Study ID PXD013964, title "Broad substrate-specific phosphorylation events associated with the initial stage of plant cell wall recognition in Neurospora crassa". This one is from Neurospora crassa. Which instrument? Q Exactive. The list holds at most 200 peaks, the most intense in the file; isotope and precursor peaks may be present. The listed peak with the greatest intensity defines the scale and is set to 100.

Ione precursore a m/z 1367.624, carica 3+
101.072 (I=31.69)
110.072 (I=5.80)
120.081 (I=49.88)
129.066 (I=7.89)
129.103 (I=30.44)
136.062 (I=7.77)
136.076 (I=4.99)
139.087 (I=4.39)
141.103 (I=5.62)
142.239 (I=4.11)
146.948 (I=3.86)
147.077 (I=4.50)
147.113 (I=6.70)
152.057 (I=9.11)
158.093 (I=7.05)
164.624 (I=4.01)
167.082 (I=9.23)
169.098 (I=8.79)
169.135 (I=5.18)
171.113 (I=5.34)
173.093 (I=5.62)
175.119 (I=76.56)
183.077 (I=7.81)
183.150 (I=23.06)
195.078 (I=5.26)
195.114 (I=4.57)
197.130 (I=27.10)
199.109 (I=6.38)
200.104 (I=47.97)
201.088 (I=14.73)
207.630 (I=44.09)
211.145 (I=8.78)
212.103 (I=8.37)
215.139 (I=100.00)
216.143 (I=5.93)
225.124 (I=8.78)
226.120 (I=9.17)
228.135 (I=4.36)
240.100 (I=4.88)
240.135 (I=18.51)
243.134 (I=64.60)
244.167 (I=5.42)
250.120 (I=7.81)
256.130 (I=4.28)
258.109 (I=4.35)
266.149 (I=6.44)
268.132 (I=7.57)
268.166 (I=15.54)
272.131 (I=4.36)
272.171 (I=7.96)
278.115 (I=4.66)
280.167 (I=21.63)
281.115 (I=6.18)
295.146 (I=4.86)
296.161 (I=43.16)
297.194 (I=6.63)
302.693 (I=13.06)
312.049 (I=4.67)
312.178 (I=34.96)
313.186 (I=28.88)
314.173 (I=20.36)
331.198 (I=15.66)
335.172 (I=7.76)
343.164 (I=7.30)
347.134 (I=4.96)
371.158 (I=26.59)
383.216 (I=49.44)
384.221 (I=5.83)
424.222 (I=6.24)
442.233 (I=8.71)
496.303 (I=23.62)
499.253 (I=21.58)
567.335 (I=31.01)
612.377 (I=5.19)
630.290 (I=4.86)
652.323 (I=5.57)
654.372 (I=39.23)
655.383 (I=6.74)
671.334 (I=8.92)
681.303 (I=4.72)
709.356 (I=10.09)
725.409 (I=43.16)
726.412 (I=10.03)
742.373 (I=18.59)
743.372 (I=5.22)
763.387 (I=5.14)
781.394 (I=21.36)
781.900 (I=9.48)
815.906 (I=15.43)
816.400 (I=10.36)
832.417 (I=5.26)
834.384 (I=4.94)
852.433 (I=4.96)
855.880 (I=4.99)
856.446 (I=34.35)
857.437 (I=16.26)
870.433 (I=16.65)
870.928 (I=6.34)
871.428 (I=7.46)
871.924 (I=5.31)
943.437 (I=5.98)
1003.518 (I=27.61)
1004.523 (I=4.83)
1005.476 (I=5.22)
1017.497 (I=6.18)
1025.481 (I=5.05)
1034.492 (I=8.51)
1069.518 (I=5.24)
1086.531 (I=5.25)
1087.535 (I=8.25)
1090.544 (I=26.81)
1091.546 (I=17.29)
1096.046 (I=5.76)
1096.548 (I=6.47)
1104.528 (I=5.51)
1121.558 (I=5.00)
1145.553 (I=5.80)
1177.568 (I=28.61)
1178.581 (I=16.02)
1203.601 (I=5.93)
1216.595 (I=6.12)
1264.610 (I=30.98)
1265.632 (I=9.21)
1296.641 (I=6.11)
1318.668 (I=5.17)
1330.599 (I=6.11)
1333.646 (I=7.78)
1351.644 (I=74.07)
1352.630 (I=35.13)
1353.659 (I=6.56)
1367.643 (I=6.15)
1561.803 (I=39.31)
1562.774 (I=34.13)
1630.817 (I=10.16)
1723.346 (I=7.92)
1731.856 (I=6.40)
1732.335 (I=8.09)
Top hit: unidentified
Neutral mass: 4099.850 Da